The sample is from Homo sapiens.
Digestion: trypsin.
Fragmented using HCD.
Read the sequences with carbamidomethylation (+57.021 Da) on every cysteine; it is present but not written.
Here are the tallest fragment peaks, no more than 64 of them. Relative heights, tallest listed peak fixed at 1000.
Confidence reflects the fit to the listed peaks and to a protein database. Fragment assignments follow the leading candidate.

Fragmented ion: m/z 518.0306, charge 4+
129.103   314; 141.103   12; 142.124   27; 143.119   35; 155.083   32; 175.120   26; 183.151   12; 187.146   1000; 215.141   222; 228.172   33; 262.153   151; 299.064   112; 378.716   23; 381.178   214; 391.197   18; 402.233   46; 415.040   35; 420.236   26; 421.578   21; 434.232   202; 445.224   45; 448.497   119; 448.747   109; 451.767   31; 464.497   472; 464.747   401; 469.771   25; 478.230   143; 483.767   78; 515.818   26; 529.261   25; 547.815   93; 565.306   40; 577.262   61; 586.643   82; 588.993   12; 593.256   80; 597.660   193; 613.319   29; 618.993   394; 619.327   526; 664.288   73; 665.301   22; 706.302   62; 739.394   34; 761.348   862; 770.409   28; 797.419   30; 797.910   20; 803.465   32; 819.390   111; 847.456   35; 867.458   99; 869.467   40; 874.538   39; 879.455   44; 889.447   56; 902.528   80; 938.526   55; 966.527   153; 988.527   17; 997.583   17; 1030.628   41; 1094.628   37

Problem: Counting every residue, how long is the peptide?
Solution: 19 residues long.

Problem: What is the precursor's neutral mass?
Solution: The neutral mass is 2068.093 Da, from (m/z − 1.00728) × 4.

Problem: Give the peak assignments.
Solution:
175.120,y1 +R
262.153,y2 +S
391.197,y3 +E
478.230,y4 +S
593.256,y5 +D
664.288,y6 +A
761.348,y7 +P
381.178,y7^2
889.447,y8 +K
445.224,y8^2
879.455,y16^2
586.643,y16^3
618.993,y17^3 +P
464.497,y17^4
215.141,b2 +TL
847.456,y16-CH4SO^2
187.146,a2
155.083,int(PG)
228.172,int(VK)
529.261,int(PGM(ox)AR)
464.747,y17^4 M+1
619.327,y17^3 M+1

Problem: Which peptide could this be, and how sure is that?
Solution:
#1 TLPGM(ox)ARPIQVKPADSESR: 99%